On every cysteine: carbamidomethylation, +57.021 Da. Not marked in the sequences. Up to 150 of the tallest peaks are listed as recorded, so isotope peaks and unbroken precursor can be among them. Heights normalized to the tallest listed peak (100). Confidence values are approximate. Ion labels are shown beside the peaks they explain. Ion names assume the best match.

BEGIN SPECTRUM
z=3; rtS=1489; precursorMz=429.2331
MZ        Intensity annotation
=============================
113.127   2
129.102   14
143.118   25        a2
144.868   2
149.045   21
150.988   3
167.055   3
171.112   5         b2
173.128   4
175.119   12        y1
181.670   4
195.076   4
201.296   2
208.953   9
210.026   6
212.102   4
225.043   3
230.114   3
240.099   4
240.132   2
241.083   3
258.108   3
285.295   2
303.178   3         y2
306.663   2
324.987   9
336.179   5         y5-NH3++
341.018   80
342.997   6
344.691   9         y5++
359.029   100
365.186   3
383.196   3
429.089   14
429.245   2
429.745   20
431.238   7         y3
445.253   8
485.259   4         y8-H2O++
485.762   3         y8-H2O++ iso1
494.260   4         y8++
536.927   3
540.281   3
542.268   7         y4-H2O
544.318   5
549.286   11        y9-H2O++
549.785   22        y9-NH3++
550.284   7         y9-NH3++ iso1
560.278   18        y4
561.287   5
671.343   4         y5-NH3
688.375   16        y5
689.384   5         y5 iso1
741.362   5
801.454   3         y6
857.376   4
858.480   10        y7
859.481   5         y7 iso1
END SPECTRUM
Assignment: AVQEGIKEQQR (confidence 99%)
Modifications: none
Chemical formula: C53H92N18O19
Mass error: -0.9 ppm
Protein: Uncharacterized protein Rv2927c (Rv2927c, P9WL15)
Residues: 161-171
Neutral mass: 1284.677 Da
Residues whose order the peaks leave open: A1-V2

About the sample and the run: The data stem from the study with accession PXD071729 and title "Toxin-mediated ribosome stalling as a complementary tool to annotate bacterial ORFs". The sample derives from Mycobacterium tuberculosis H37Rv. The peptides come from proteins digested with trypsin. Instrument | Orbitrap Eclipse.